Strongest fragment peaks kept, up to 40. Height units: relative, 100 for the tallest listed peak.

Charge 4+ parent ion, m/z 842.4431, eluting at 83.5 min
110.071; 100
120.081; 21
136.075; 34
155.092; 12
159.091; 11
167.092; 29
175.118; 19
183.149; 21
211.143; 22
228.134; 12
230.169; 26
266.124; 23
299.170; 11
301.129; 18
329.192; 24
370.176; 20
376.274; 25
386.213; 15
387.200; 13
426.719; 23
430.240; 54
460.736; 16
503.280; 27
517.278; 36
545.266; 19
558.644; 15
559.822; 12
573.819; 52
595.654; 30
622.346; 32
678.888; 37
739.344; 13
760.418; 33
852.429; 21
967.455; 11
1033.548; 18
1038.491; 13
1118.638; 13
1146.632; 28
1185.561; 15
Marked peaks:
y1	175.118
y3	329.192
y4	430.240
y5	545.266
y6	739.344
y6 2+	370.176
y7	852.429
y7 2+	426.719
y8	967.455
y9	1038.491
y10	1185.561
b4 2+	387.200
b5 2+	460.736
b6	1033.548
b6 2+	517.278
b7	1146.632
b7 2+	573.819
b8 2+	622.346
b9 2+	678.888
b10 2+	760.418
b12 3+	595.654
a7	1118.638
IP-CO internal	183.149
IP internal	211.143
QV internal	228.134
HQ internal	266.124
QVA internal	299.170
YH internal	301.129
imm H	110.071
imm F	120.081
imm Y	136.075
whole tag	230.169
Matches: {"[TMT6plex]-EREEFLIPIYHQVAVQFADLH[Carbamidomethyl]DTPGR": "strong, 90%"}
Modifications: a TMT 6/10/11-plex tag on the N-terminus and carbamidomethylation on H21 | Molecular formula: C150[13C]4H233N40[15N]O44 | Mass error: +2.2 ppm | Bonds covered: 17 of 25 | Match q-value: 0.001 | Protein match: Acetyl-CoA carboxylase 1 (Acaca, Q5SWU9) | Measured neutral mass: 3365.743 Da | Order not shown by the fragments: E1-E4, H11-Q12, V13-Q16, P24-G25

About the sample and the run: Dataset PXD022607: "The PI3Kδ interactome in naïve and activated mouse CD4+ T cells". Material from Mus musculus was analysed. Experimental condition: material: CD4+ T cell blasts; extract: streptavidin affinity purification; mixed: p110δ-AviTag vs control pull-down, unstimulated vs TCR-stimulated. The peptides come from proteins digested with trypsin. Recorded with HCD fragmentation (instrument: Q Exactive Plus).